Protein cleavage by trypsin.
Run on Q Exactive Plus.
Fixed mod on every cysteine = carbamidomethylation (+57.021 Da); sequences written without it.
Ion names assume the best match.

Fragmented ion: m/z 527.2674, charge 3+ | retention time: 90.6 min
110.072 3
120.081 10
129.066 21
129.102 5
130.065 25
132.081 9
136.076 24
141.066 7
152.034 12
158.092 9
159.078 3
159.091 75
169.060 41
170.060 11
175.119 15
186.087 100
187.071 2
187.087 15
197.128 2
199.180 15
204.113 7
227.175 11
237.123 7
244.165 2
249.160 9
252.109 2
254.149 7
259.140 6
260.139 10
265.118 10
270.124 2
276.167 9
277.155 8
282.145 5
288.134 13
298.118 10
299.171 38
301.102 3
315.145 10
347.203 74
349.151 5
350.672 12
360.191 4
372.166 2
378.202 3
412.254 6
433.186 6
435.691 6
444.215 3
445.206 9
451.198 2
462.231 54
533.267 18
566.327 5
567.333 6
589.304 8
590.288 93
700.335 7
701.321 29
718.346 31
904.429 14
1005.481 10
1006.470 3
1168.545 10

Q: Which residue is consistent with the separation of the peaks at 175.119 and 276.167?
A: Between the peaks lies a gap of 101.048, matching threonine (T), for which the residue mass is 101.048.

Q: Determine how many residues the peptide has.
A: A total of 14 residues.

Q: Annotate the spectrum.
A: 175.119 y1; 276.167 y2; 347.203 y3; 462.231 y4; 533.267 y5; 590.288 y6; 718.346 y7; 904.429 y8; 1005.481 y9; 1168.545 y10; 186.087 b2; 299.171 b3; 412.254 b4; 259.140 y2-NH3; 444.215 y4-H2O; 445.206 y4-NH3; 700.335 y7-H2O; 701.321 y7-NH3; 350.672 y7-H2O^2; 169.060 b2-NH3; 282.145 b3-NH3; 158.092 a2; 129.066 int(GA); 187.071 int(AN[Deamidated]); 199.180 int(II-CO); 227.175 int(II); 237.123 int(YT-CO); 249.160 int(IY-CO); 260.139 int(TW-CO); 265.118 int(YT); 270.124 int(TW-H2O); 277.155 int(IY); 288.134 int(TW); 315.145 int(WQ); 360.191 int(IYT-H2O); 372.166 int(WQG); 378.202 int(IYT); 433.186 int(YTW-H2O); 451.198 int(YTW); 136.076 Imm-Y; 159.091 Imm-W

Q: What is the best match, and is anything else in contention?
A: GQIIYTWQGAN[Deamidated]ATR (very high)

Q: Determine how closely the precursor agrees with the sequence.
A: Against the calculated m/z of 527.2670, the error is +0.8 ppm.

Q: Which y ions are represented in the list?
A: y1, y2, y3, y4, y5, y6, y7, y8, y9 and y10.

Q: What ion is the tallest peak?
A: The m/z 186.087 peak is b2, meaning the first 2 residues (GQ), charge 1+.